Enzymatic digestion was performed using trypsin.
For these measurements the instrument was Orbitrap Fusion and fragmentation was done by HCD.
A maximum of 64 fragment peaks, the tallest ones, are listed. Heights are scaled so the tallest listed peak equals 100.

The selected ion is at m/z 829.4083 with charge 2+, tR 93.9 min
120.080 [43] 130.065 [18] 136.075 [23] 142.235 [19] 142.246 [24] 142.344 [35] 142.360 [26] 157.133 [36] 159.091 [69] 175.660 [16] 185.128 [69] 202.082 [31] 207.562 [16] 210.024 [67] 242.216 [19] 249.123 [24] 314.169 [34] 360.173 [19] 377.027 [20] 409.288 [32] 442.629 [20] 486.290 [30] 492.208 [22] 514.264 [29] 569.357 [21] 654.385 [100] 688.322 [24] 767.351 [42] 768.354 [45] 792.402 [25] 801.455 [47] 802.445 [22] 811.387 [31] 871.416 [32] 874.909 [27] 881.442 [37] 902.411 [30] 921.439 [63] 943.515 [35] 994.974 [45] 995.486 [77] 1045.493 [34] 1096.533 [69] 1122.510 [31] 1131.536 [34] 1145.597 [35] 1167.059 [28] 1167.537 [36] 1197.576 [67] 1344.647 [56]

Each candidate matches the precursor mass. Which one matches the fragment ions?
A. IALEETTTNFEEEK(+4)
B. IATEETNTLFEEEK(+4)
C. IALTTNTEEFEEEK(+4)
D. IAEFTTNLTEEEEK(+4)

Pick D, IAEFTTNLTEEEEK(+4). Ion matches (b and y): 1 for A, 1 for B, 1 for C and 8 for D.

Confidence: 99%
Ion assignments: 995.486: y8; 1096.533: y9; 185.128: b2; 1197.576: y10; 1344.647: y11; 768.354: y6; 120.080: imm. F; 881.442: y7; 157.133: a2; 314.169: b3